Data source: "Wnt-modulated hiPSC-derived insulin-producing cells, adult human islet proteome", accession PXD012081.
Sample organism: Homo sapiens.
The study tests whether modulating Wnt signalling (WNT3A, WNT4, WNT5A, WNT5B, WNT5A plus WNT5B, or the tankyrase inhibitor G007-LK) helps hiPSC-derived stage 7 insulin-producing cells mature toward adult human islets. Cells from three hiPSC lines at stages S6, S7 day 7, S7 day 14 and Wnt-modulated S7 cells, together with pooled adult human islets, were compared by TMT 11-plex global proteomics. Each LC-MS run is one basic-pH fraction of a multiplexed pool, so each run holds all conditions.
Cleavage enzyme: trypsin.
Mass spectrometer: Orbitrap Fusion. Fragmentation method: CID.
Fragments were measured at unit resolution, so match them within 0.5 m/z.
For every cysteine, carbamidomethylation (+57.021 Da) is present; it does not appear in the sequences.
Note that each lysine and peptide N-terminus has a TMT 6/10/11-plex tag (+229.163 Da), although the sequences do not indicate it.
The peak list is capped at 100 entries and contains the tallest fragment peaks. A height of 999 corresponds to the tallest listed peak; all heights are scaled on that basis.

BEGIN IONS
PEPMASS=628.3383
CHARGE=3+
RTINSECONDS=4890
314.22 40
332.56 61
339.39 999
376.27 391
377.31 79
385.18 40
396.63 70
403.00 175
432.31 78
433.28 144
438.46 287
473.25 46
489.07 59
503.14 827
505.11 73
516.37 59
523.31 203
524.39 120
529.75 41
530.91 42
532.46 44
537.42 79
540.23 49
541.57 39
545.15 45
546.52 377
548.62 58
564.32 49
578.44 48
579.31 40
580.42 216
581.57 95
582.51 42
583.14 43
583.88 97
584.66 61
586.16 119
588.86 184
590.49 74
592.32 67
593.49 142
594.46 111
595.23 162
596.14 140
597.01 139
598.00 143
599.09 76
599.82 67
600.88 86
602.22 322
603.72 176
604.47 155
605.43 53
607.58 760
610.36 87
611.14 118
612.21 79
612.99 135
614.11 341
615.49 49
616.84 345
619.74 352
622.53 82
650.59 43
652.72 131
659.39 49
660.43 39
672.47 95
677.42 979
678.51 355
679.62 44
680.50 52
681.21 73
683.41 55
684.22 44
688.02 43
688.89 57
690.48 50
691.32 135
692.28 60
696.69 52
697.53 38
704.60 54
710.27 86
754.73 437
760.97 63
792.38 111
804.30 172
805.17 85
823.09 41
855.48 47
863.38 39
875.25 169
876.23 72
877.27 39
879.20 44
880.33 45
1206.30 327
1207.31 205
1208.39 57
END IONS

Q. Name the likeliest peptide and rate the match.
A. TM(+15.99)NVLAESDPGFK
How sure: almost certain, 99%

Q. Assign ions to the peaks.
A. 339.39 y4++, 376.27 y1, 377.31 y1 iso1, 438.46 b6++, 503.14 b7++, 523.31 y2, 540.23 y8++, 546.52 b8++, 564.32 a3, 580.42 y3, 581.57 y3 iso1, 592.32 b3, 603.72 b9++, 622.53 p-H2O+++, 652.72 b10++, 659.39 y4-H2O, 677.42 y4, 678.51 y4 iso1, 691.32 b4, 692.28 b4 iso1, 754.73 b12++, 792.38 y5, 804.30 b5, 805.17 b5 iso1

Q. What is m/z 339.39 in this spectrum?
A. m/z 339.39, ion y4++, the last 4 residues (PGFK), charge 2+.